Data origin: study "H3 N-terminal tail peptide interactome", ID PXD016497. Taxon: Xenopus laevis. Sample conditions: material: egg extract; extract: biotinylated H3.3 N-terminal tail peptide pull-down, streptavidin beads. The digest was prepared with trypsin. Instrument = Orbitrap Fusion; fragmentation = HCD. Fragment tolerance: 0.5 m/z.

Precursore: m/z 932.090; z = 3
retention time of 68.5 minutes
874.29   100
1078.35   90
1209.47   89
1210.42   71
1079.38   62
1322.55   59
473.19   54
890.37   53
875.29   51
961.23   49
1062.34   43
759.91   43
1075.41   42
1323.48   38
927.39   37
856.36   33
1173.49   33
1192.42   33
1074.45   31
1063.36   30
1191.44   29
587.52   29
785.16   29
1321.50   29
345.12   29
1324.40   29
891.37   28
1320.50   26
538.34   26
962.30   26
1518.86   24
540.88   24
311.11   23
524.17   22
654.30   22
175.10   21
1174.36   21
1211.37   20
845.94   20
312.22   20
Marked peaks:
ion	m/z
y1	175.10
y7	874.29
y9	1062.34
y10	1191.44
y11	1320.50
b8	856.36
b9	927.39
b10	1074.45
b11	1173.49
b11²⁺	587.52
y3-NH3	473.19
y8 or b18²⁺	961.23
y7 iso1	875.29
y9 iso1	1063.36
b11 iso1	1174.36
Peptide matches:
  ANNRAAEEAFVSDVEETSPGTEWER (confidence 90%)
Chemical formula: C117H176N34O46
Theoretical neutral mass: 2793.2478 Da
Cleavages seen: 9 of 24
Protein's organism: Xenopus laevis